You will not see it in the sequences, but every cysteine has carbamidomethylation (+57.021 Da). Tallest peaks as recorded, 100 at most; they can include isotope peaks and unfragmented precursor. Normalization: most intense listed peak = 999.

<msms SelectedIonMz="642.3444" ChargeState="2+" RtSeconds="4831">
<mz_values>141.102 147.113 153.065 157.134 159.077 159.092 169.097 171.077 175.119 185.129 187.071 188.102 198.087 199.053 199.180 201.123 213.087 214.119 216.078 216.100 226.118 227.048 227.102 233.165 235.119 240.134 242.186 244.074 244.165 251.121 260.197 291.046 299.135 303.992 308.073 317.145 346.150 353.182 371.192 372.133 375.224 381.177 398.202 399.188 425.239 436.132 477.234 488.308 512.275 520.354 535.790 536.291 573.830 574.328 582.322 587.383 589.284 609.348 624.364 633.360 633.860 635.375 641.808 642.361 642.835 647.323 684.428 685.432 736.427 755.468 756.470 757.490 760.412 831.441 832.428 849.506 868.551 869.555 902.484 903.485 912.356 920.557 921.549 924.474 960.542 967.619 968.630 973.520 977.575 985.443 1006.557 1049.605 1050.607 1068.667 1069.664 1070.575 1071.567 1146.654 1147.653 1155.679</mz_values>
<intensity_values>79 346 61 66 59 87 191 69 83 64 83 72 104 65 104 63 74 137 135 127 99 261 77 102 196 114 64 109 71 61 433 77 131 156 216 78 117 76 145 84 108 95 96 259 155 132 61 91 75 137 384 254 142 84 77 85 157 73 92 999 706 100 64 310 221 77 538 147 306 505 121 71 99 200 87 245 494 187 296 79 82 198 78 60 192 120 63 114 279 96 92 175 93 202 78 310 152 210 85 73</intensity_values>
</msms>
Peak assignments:
m/z 147.113: y1+ +K
m/z 647.323: y5+
m/z 760.412: y6+ +L
m/z 831.441: y7+ +A
m/z 902.484: y8+ +A
m/z 973.520: y9+ +A
m/z 1070.575: y10+ +P
m/z 535.790: y10++
m/z 214.119: b2+ +VN
m/z 536.291: y10++ iso1
m/z 903.485: y8+ iso1
Match: VNPAAALEELEK
Estimated probability: 85%
Alternatives: none close
Calculated mass: 1282.6769 Da | Precursor mass error: -2.1 ppm | Intensity explained: 14% | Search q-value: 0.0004 | From protein: U3 small nucleolar RNA-associated protein 14 homolog A (UTP14A, Q3T0Q8) | Taxon: Bos taurus | Precursor neutral mass: 1282.674 Da | Order not shown by the fragments: V1-N2, E8-E11
Apparently also in the isolation window: QSTVLAPVIDLK [z=2] - b2+ 216.100, y2+ 260.197, b3+ 317.145, y3+ 375.224, y4+ 488.308, y6+ 684.428, y7+ 755.468, y8+ 868.551, y9+ 967.619, y10+ 1068.667

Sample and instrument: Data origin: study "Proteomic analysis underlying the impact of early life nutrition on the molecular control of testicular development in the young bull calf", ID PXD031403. Sample from Bos taurus. Experimental condition: material: testes parenchyma. Proteolysis: trypsin. How were the spectra acquired? On Q Exactive, using HCD.